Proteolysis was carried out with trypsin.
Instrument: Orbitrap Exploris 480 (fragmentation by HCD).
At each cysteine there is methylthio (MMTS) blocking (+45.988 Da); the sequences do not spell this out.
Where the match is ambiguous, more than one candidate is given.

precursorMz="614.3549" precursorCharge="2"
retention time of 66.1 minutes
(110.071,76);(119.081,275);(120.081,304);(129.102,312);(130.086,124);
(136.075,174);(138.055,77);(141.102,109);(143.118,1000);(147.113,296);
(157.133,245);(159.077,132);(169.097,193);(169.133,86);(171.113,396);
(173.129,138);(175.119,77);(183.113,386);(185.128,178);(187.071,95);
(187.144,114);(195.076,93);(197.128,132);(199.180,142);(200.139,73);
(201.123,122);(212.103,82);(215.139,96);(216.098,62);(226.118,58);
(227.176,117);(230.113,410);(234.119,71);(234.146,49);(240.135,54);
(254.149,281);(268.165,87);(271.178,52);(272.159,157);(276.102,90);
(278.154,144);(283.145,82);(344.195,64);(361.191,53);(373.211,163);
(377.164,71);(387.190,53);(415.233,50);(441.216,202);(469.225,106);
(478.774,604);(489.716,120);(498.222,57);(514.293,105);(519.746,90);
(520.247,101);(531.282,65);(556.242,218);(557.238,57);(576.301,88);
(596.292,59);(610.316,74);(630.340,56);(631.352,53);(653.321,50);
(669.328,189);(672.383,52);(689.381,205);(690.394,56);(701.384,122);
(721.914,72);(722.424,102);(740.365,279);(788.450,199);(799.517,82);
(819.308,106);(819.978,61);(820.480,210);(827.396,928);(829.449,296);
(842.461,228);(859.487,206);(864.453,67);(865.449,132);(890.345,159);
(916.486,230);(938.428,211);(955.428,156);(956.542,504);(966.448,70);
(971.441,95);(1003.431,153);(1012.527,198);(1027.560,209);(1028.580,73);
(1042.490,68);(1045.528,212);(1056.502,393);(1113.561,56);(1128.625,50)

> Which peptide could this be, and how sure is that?
VTAPAVLNDISK
Est. probability: 0.99

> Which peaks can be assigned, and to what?
129.10 -> y1-H2O, 130.09 -> y1-NH3, 147.11 -> y1, 173.13 -> a2, 183.11 -> b2-H2O, 201.12 -> b2, 234.15 -> y2, 240.14 -> internal APA, 254.15 -> b3-H2O, 268.17 -> internal PAV, 272.16 -> b3, 478.77 -> y9++, 514.29 -> y10++, 576.30 -> y5, 610.32 -> internal PAVLND, 689.38 -> y6, 788.45 -> y7, 842.46 -> y8-NH3, 859.49 -> y8, 864.45 -> b9-NH3, 956.54 -> y9, 1128.63 -> y11

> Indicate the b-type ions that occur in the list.
b2 and b3.

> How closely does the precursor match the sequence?
The mass error is +6.7 ppm, as the calculated m/z is 614.3508.

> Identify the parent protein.
Proline-rich coiled-coil 2C (Prrc2c, A0ABK0LXS5), residues 1960 to 1971.

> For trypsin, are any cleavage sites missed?
The peptide contains none.